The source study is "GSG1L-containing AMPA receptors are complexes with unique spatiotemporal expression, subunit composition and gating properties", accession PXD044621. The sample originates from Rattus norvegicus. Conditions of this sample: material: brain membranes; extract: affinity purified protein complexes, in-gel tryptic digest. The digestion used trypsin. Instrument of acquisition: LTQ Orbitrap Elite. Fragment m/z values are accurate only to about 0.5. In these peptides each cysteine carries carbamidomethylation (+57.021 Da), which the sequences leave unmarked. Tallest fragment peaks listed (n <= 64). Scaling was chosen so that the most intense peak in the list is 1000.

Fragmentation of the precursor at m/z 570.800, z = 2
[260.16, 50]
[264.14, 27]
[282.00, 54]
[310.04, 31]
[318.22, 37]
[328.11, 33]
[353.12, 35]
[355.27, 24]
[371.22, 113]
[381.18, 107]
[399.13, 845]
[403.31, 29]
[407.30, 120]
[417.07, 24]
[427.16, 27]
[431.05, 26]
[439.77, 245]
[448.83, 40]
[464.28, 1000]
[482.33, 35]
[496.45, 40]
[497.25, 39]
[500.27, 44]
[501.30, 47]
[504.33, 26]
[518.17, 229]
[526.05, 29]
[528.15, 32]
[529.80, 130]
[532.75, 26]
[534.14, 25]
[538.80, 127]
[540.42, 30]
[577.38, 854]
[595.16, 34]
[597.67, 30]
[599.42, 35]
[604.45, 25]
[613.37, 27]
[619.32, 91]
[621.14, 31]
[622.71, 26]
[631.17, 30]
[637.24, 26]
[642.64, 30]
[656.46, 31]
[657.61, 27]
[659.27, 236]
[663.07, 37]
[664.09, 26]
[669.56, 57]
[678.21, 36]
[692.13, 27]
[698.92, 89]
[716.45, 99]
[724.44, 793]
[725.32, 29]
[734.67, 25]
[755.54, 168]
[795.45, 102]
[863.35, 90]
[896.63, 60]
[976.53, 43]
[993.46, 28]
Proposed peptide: ES(+27.99)TAFLGFLK, 50% / (+27.99)-ESTAFLGFLK, 40%
The peaks do not settle the modification site.
Identified fragments (best match): 260.16: y2, 318.22: a3, 328.11: b3-H2O, 399.13: b4-H2O, 407.30: y3, 417.07: b4, 439.77: y8-H2O^2, 464.28: y4, 577.38: y5, 659.27: b6-H2O, 716.45: b7-H2O, 724.44: y6, 725.32: y6+i, 795.45: y7, 863.35: b8-H2O, 976.53: b9-H2O, 993.46: y9-H2O